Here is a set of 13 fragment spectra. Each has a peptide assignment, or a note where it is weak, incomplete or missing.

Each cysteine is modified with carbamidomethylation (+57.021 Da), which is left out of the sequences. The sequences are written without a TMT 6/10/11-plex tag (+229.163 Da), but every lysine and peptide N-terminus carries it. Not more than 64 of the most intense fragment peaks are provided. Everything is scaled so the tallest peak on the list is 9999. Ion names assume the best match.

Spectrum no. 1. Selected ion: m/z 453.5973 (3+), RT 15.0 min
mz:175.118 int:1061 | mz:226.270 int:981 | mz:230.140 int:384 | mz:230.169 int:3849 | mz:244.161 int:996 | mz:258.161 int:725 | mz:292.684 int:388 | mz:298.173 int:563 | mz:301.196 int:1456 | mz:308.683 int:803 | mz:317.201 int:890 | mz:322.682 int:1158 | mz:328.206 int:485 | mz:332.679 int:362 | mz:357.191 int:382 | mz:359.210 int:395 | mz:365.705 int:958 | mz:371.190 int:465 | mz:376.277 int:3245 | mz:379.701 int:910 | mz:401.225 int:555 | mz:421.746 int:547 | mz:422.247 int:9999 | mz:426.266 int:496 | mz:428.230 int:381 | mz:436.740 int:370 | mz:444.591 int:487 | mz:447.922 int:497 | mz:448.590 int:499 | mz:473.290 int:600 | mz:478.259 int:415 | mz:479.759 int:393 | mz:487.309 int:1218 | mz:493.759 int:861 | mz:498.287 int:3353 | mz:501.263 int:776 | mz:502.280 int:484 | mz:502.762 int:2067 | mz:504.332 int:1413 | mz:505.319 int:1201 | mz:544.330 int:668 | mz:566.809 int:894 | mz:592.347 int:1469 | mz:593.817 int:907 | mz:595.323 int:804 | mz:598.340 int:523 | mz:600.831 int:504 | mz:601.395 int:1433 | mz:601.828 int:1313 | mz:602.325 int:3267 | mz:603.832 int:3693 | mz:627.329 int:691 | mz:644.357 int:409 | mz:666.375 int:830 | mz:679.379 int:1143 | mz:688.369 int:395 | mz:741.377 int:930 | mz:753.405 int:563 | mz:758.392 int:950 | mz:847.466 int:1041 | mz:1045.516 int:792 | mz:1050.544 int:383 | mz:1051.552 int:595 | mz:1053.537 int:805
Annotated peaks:
230.17: whole tag
498.29: b2-NH3
376.28: y1
301.20: y3++
601.40: y3
504.33: y2
487.31: y2-NH3
322.68: b3++
244.16: y2-NH3++
758.39: b4
741.38: b4-NH3
379.70: b4++
258.16: b2++
627.33: b3-NH3
447.92: p-NH3+++
371.19: b4-NH3++
478.26: y6-H2O++
644.36: b3
292.68: y3-NH3++
428.23: b5++
Interpretation: REENPQK [99%]
Chemical formula: C52[13C]8H101N15[15N]2O18

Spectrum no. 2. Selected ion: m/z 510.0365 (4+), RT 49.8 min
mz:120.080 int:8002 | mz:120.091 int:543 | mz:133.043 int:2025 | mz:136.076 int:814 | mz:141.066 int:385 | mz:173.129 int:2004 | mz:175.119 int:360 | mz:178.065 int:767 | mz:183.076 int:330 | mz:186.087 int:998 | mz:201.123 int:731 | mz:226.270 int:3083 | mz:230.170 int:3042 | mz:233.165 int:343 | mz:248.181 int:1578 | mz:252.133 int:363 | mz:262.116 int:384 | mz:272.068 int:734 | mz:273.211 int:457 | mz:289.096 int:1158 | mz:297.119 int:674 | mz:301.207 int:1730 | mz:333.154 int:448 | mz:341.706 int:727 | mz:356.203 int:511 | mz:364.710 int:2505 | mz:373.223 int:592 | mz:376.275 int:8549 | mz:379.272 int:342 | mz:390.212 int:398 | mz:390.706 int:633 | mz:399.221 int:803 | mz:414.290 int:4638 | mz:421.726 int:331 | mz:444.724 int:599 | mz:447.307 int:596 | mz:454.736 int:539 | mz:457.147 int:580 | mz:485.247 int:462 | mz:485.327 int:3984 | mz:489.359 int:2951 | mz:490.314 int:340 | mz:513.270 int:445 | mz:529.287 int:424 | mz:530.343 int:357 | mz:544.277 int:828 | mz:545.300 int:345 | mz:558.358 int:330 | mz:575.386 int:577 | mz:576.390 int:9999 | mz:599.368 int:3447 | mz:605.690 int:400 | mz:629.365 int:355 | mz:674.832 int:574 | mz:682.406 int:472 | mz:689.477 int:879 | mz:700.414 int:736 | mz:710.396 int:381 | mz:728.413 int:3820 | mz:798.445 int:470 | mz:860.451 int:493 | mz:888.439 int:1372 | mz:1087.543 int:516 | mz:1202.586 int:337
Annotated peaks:
576.39: y3
376.28: y1
120.08: F immonium
414.29: b2
485.33: b3
728.41: b5
599.37: b4
230.17: whole tag
489.36: y2
133.04: C(cam) immonium
173.13: int IS-CO
301.21: b1
888.44: b6
289.10: int CQ
186.09: int AN
689.48: y4
700.41: a5
201.12: int IS
1087.54: b8
860.45: y13-NH3++
273.21: a1
333.15: int ANF
262.12: int NF
710.40: b5-H2O
Interpretation: AIANECQANFISIK [99%]
Chemical formula: C84[13C]8H151N21[15N]2O26S

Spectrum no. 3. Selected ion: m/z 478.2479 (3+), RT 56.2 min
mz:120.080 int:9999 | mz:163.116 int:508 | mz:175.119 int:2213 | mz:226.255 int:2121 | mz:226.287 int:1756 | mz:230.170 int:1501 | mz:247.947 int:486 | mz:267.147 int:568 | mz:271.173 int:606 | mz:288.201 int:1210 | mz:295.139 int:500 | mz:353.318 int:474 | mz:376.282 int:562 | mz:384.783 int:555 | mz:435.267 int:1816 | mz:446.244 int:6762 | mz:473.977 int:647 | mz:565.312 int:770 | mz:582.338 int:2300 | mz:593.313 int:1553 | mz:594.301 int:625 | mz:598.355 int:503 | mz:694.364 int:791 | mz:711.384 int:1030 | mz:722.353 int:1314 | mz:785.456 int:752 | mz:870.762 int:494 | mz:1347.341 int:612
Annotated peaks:
120.08: F immonium
446.24: b2
582.34: y4
175.12: y1
435.27: y3
593.31: b3
230.17: whole tag
722.35: b4
288.20: y2
711.38: y5
694.36: a4
565.31: a3
271.17: y2-NH3
Interpretation: TDFEEFFLR [99%]
Chemical formula: C65[13C]4H98N13[15N]O19

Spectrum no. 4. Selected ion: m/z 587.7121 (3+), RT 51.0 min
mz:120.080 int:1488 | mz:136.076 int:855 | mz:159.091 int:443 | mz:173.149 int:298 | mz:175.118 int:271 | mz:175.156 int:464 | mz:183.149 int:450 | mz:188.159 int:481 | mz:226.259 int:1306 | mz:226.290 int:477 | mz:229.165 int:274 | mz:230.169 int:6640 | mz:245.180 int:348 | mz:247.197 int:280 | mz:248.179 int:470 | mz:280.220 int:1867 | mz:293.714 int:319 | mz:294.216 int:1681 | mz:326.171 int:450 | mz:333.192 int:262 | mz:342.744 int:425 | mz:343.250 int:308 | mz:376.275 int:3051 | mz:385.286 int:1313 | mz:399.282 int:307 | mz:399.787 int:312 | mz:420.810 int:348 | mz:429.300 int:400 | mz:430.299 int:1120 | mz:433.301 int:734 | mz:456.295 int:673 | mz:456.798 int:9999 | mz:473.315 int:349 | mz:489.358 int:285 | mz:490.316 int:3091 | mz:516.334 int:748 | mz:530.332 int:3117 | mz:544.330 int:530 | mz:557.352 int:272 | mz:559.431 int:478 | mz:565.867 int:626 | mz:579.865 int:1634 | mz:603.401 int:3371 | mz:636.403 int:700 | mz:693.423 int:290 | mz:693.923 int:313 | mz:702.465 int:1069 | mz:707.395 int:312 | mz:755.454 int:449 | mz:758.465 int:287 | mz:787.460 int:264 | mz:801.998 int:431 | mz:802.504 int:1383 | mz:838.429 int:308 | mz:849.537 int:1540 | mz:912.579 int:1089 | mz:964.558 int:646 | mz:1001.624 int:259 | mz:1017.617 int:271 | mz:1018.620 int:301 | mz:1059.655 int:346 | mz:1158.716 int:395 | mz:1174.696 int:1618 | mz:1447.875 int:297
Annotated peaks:
456.80: b4++
230.17: whole tag
603.40: y3
530.33: b5++
490.32: y2
376.28: y1
294.22: b1++
579.87: b6++
1174.70: y8
849.54: y5
120.08: F immonium
912.58: b4
702.47: y4
636.40: b7++
964.56: y6
559.43: a1
326.17: int PID
342.74: b2++
1158.72: b6
1059.66: b5
693.92: b8++ 13C
399.79: b3++ 13C
399.28: b3++
693.42: b8++
Interpretation: KPIDFVLNK [99%]
Chemical formula: C75[13C]12H144N15[15N]3O19

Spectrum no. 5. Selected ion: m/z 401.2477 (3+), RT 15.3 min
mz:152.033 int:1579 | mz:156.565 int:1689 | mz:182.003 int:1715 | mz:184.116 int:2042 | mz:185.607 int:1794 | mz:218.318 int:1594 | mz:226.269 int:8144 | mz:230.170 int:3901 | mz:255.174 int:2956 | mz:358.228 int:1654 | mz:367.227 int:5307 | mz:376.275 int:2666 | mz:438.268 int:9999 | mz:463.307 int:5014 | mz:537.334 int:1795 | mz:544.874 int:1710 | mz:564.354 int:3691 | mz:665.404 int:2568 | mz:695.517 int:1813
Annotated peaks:
438.27: b2
367.23: b1
463.31: y2
230.17: whole tag
564.35: y3
376.28: y1
665.40: y4
184.12: b1++
537.33: b3
Interpretation: HAVTTSK [99%]
Chemical formula: C47[13C]8H94N12[15N]2O15

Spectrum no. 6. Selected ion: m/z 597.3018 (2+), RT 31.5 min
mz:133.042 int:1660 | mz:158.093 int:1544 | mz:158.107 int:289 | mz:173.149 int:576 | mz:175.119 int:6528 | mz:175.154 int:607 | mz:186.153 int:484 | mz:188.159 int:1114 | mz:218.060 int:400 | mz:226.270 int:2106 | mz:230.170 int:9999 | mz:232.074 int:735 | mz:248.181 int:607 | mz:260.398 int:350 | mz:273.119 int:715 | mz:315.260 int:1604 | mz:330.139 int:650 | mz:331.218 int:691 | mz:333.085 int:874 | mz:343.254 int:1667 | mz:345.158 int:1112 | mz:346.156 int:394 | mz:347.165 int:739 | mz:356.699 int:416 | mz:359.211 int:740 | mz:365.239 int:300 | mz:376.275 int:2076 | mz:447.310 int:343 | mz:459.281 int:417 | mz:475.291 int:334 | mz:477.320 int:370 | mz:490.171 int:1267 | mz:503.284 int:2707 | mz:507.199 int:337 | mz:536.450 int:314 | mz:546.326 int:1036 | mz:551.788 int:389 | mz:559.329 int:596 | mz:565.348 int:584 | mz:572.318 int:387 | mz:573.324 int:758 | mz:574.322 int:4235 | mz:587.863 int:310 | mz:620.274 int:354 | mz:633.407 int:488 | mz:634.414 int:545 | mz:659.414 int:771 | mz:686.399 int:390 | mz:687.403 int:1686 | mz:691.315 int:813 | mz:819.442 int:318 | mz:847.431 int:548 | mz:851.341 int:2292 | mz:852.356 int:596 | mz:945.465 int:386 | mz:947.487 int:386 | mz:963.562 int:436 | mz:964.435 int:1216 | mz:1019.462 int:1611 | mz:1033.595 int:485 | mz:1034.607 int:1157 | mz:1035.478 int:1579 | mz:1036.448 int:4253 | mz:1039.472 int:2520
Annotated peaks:
230.17: whole tag
175.12: y1
574.32: b3
503.28: b2
851.34: y7
687.40: b4
343.25: b1
133.04: C(cam) immonium
1019.46: b7
315.26: a1
158.09: y1-NH3
490.17: y4-NH3
345.16: int CAI
546.33: a3
333.09: int CGD
691.32: y6
347.17: y3
273.12: y2-NH3
330.14: y3-NH3
847.43: b5
346.16: y6++
620.27: y5
507.20: y4
475.29: a2
819.44: a5
Interpretation: LCAICGDR [70%]; or ICAICGDR [30%]
The sequence fits with Ile and with Leu.

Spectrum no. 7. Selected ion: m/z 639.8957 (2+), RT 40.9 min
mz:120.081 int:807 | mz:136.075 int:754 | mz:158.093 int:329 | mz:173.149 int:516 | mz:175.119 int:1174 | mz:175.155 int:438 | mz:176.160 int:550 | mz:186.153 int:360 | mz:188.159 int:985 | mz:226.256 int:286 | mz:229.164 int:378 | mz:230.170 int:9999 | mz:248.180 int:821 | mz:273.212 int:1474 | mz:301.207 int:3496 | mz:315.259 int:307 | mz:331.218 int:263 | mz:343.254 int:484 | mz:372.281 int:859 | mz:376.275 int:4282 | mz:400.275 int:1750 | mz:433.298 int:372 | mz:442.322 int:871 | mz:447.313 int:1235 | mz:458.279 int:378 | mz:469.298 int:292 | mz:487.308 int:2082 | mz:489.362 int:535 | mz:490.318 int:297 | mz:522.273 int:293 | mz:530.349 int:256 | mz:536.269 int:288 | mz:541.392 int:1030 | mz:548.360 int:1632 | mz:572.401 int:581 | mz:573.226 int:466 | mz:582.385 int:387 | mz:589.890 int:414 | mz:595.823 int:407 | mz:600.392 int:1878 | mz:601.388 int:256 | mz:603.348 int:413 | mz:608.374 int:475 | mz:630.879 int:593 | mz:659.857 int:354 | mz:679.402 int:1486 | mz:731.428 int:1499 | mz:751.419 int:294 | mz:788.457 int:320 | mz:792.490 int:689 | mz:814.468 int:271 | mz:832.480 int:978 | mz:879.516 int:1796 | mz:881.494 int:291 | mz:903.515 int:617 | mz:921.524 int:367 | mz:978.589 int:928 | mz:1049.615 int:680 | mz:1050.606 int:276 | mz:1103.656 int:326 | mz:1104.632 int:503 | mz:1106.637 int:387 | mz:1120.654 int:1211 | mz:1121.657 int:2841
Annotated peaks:
230.17: whole tag
376.28: y1
301.21: b1
487.31: b3
600.39: b4
879.52: y6
400.28: b2
548.36: y3
731.43: b5
679.40: y4
273.21: a1
447.31: y2
832.48: b6
978.59: y7
372.28: a2
792.49: y5
903.52: b7
572.40: a4
582.39: b4-H2O
469.30: b3-H2O
814.47: b6-H2O
530.35: y3-H2O
Interpretation: AVSLMTAK [99%]
Chemical formula: C51[13C]8H105N11[15N]2O15S

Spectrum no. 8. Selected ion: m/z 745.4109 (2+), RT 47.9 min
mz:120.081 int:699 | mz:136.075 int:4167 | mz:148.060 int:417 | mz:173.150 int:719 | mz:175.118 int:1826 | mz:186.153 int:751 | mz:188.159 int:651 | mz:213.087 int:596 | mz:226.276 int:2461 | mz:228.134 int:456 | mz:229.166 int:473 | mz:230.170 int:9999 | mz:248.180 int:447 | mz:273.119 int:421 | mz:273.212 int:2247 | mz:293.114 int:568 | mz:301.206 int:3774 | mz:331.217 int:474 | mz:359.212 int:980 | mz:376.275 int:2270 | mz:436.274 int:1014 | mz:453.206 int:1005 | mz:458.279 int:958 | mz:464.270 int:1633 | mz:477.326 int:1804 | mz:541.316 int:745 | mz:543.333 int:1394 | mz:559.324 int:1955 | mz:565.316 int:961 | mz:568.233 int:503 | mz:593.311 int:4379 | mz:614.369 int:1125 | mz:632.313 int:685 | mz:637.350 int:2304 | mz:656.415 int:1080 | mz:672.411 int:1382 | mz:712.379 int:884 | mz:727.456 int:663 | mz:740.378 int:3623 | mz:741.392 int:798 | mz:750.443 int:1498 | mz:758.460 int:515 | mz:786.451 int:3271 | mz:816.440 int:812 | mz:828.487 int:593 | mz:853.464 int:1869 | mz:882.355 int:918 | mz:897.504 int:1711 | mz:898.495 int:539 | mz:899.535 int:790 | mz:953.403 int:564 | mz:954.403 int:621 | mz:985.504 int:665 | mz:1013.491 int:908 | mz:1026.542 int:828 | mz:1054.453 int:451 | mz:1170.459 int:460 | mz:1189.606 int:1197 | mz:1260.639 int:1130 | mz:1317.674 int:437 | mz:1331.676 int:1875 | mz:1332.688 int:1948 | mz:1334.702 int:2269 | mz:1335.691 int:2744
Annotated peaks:
230.17: whole tag
593.31: b3
136.08: Y immonium
301.21: b1
740.38: b4
637.35: y3
376.28: y1
273.21: a1
853.46: b5
477.33: y2
897.50: y5
464.27: b2
750.44: y4
1189.61: y7
436.27: a2
565.32: a3
1013.49: b6
1026.54: y6
120.08: F immonium
985.50: a6
293.11: int YE
Interpretation: AYEFLCTK [99%]
Chemical formula: C63[13C]8H110N12[15N]2O18S

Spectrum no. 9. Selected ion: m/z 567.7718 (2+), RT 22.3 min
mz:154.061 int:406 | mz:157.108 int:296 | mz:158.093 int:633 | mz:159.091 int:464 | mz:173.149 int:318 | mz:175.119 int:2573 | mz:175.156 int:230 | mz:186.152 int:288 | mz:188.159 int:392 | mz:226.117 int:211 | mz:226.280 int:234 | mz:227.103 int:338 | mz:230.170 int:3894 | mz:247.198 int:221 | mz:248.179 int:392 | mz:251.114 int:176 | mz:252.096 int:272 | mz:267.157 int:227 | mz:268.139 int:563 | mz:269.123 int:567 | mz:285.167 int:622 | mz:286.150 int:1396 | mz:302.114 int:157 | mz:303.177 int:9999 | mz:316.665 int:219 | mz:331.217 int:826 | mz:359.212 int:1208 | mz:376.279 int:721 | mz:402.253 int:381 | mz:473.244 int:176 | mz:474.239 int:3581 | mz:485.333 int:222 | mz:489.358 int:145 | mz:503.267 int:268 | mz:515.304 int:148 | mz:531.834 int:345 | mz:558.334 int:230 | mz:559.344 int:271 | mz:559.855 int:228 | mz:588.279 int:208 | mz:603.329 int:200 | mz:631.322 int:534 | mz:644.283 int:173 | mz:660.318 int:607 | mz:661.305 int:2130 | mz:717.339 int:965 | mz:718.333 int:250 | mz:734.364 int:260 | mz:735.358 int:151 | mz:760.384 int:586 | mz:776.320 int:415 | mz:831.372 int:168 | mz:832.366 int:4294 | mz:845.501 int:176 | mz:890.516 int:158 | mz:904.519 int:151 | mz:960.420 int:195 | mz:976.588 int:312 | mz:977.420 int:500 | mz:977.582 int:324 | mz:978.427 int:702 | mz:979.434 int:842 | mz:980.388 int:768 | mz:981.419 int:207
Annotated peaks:
303.18: y2
832.37: b5
230.17: whole tag
474.24: b2
175.12: y1
661.31: y5
286.15: y2-NH3
359.21: b1
717.34: b4
331.22: a1
158.09: y1-NH3
285.17: y2-H2O
660.32: b3
159.09: W immonium
157.11: y1-H2O
960.42: b6
644.28: y5-NH3
302.11: int DW
Interpretation: EDWGDQR [99%]
Chemical formula: C45[13C]4H72N13[15N]O17

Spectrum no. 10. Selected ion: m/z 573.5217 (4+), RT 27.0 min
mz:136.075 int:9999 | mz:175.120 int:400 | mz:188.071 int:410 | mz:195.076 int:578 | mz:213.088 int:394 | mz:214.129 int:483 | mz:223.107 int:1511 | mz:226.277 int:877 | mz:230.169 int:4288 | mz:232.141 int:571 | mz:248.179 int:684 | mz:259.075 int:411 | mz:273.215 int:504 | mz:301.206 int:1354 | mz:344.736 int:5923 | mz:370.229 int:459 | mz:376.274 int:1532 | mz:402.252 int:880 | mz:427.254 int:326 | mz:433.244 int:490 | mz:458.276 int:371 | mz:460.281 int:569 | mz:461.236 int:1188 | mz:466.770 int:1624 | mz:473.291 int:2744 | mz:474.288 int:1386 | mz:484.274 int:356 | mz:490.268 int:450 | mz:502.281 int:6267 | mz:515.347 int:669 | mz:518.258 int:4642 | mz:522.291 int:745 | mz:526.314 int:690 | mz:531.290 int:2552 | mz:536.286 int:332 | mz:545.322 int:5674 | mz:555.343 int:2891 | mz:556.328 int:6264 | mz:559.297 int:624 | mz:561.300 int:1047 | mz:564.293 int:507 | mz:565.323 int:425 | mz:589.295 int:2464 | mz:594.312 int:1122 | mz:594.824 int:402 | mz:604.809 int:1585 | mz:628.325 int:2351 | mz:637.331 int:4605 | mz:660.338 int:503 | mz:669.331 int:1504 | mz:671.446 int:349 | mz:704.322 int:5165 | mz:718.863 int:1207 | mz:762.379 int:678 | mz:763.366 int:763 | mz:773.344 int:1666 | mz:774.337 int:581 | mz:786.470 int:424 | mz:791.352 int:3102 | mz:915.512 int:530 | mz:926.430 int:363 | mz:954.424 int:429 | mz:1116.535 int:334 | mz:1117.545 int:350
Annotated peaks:
136.08: Y immonium
344.74: y4++
704.32: b5
518.26: b3
637.33: y9-CH4SO++
230.17: whole tag
791.35: b6
531.29: y7++
589.30: b4
773.34: b6-H2O
466.77: y6++
604.81: y8++
376.27: y1
669.33: y9++
301.21: b1
461.24: b2
561.30: a4
402.25: y5++
522.29: y7-H2O++
515.35: y2-NH3
915.51: y6-NH3
273.22: a1
433.24: a2
490.27: a3
954.42: b7
786.47: y5-NH3
Interpretation: ACGADSYEM[+15.9949]EEDGVRK [99%]
Chemical formula: C88[13C]8H153N23[15N]2O35S2

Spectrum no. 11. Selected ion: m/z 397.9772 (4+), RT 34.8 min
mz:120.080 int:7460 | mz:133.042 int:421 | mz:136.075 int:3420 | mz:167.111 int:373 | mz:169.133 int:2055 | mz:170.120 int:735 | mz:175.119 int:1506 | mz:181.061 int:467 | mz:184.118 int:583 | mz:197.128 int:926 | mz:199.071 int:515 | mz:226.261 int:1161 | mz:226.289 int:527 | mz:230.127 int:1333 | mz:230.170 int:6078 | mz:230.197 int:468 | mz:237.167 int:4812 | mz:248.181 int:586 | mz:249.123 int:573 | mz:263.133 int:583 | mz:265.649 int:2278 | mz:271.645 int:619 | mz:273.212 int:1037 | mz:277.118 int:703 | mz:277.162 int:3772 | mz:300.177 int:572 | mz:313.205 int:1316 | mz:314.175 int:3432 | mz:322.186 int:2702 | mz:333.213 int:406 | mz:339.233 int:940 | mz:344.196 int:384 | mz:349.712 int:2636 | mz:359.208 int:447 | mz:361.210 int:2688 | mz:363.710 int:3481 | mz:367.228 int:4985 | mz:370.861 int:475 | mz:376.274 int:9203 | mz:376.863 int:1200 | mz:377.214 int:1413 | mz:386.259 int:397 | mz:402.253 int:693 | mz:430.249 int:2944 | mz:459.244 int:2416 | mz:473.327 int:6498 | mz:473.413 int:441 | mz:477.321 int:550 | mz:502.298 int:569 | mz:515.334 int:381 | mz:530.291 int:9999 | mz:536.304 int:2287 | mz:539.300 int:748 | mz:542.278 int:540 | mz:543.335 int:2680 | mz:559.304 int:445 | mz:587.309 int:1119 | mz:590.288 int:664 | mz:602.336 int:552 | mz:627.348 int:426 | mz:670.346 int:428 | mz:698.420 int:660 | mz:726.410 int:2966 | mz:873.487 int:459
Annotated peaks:
530.29: b2
376.27: y1
120.08: F immonium
473.33: y2
230.17: whole tag
367.23: b1
237.17: y2++
363.71: b4++
314.18: b3++
136.08: Y immonium
726.41: b4
265.65: b2++
169.13: int PV-CO
339.23: a1
197.13: int PV
277.12: int FE
698.42: a4
184.12: b1++
249.12: int FE-CO
502.30: a2
873.49: b5
627.35: b3
344.20: int PVF
Interpretation: HYPVFENPK [99%]
Chemical formula: C70[13C]8H115N15[15N]2O18

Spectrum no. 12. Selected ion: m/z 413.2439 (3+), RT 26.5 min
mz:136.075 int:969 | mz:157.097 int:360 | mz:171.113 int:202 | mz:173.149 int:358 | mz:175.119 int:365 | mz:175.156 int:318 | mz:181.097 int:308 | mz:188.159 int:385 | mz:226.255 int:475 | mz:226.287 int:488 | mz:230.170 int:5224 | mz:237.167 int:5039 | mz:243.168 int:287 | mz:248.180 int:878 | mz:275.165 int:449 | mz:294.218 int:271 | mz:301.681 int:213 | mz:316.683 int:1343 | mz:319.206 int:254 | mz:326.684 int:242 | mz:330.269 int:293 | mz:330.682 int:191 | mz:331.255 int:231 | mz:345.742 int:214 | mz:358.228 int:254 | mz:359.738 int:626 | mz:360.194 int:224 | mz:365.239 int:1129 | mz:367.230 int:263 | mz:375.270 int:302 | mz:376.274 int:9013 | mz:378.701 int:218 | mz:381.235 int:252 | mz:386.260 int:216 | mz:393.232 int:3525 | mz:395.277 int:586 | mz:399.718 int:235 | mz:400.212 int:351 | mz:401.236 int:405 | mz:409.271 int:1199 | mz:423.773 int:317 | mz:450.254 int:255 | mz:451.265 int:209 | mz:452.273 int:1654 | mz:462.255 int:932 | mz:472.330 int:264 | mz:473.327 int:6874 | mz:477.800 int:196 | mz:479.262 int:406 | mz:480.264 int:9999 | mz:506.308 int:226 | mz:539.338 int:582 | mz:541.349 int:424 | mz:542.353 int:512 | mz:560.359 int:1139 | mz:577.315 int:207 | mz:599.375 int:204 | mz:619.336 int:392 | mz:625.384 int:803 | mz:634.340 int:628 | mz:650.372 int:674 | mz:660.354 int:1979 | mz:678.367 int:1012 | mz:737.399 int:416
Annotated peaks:
480.26: b2
376.27: y1
473.33: y2
230.17: whole tag
237.17: y2++
393.23: b1
660.35: b4-H2O
452.27: a2
560.36: y3
365.24: a1
678.37: b4
136.08: Y immonium
462.26: b2-H2O
650.37: a4
542.35: y3-H2O
577.32: b3
Interpretation: YSPTSPK [95%]
Chemical formula: C51[13C]8H94N10[15N]2O16

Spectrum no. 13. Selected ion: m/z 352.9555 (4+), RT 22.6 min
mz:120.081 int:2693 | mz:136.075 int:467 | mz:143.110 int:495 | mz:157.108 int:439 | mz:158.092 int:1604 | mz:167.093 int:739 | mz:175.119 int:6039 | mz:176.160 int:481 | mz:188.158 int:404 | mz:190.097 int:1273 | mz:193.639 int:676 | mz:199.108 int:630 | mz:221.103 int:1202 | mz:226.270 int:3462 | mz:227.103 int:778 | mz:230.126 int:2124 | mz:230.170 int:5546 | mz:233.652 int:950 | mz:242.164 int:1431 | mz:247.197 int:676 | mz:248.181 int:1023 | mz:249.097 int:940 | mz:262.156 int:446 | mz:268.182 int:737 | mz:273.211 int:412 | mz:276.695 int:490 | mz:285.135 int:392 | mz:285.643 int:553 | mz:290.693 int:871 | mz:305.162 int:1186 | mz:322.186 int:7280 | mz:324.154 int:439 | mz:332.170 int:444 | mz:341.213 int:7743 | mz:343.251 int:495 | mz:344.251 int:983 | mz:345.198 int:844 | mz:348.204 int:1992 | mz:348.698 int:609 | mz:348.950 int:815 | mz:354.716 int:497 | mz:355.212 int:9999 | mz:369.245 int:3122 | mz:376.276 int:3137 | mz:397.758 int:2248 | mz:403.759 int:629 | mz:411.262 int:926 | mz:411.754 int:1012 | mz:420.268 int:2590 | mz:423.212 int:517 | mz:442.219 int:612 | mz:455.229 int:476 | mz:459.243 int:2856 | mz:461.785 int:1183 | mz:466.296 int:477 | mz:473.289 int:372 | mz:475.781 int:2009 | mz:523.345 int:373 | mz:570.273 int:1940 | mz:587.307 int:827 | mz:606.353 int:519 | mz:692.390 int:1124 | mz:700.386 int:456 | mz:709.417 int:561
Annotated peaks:
355.21: b4++
322.19: y2
175.12: y1
230.17: whole tag
459.24: y3
120.08: F immonium
230.13: y3++
475.78: b6++
570.27: y4-NH3
158.09: y1-NH3
242.16: b2++
305.16: y2-NH3
692.39: b4-NH3
411.75: b5++
233.65: b2-NH3++
290.69: b3++
587.31: y4
348.95: p-NH3++++ 13C
227.10: int PE
193.64: b1++
199.11: int PE-CO
442.22: y3-NH3
348.70: p-NH3++++
709.42: b4
285.64: y4-NH3++
466.30: b2-NH3
455.23: y7-NH3++
700.39: y5
157.11: y1-H2O
324.15: int PPE
285.14: int HF
Interpretation: RPPEIQHFR [99%]
Chemical formula: C61[13C]4H102N19[15N]O15

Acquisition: Sample from Homo sapiens. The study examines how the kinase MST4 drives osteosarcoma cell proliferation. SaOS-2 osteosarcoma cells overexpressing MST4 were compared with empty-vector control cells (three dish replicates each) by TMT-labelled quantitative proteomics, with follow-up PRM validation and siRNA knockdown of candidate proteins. Sample conditions: strain: SaOS-2; material: osteosarcoma cells; tmt mix: MST4 overexpression and empty vector control, three replicates each. Cleaved with trypsin. The peptide ions were fragmented by HCD; the mass spectrometer was Orbitrap Fusion.